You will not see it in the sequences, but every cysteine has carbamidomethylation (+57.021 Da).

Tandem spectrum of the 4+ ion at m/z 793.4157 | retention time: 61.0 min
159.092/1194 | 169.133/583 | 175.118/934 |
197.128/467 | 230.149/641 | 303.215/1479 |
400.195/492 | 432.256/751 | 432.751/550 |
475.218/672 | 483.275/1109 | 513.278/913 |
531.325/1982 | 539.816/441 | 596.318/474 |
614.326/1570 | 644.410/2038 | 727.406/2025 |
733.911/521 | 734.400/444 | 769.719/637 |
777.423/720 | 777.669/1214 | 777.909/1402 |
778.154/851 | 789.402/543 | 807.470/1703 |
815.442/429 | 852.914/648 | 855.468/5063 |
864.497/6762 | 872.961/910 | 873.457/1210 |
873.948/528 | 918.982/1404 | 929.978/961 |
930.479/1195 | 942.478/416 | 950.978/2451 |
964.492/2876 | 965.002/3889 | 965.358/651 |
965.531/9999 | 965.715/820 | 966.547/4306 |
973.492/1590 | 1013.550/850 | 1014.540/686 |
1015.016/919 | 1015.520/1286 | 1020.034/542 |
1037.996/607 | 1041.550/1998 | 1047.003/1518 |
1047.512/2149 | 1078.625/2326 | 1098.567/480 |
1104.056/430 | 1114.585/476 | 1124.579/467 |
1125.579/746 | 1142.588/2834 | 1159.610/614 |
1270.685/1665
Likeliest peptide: RNEITLQWTKPVYDGGSM[Oxidation]ITGYIVEKR
Conf.: 0.99
Could also be: none
Modified residues: oxidation on M18 | Chemical formula: C141H224N38O43S | Theoretical neutral mass: 3169.6230 Da | Precursor mass error: +3.4 ppm | Intensity explained: 84% | Bonds covered: 22 of 26 | From protein: Titin (Ttn, A2ASS6) | Residues: 25323-25349 | Species: Mus musculus | Measured neutral mass: 3169.634 Da | Order not shown by the fragments: R1-E3, P11-V12
Fragment assignments: 159.092 (imm(W)); 169.133 (internal PV-CO); 175.118 (y1); 197.128 (internal PV); 230.149 (internal TK); 303.215 (y2); 400.195 (b3); 432.256 (y3); 432.751 (y7^2+); 475.218 (internal PVYD); 483.275 (y8^2+); 513.278 (b4); 531.325 (y4); 539.816 (y9^2+); 596.318 (b5-H2O); 614.326 (b5); 644.410 (y5); 727.406 (b6); 733.911 (b12^2+); 769.719 (b20^3+); 807.470 (y6); 815.442 (b13^2+); 852.914 (y15^2+); 855.468 (b7); 864.497 (y7); 872.961 (b14^2+); 873.457 (b14^2+ 13C); 918.982 (y17-CH4SO^2+); 929.978 (b16^2+); 930.479 (b16^2+ 13C); 950.978 (y17^2+); 964.492 (b17-H2O^2+); 965.002 (b17-H2O^2+ 13C); 965.531 (y8); 973.492 (b17^2+); 1013.550 (a8); 1015.016 (y18^2+); 1015.520 (y18^2+ 13C); 1037.996 (b18-H2O^2+); 1041.550 (b8); 1047.003 (b18^2+); 1047.512 (b18^2+ 13C); 1078.625 (y9); 1124.579 (b9-H2O); 1125.579 (b9-NH3); 1142.588 (b9); 1270.685 (b10)

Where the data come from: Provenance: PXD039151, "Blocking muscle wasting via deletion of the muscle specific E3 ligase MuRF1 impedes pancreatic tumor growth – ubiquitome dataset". The sample under study is from Mus musculus. Conditions of this sample: material: tibialis anterior muscle (pooled); extract: diGly (K-ε-GG) ubiquitin remnant peptide enrichment. Digestion was done with trypsin. Acquired on Orbitrap Fusion Lumos with HCD.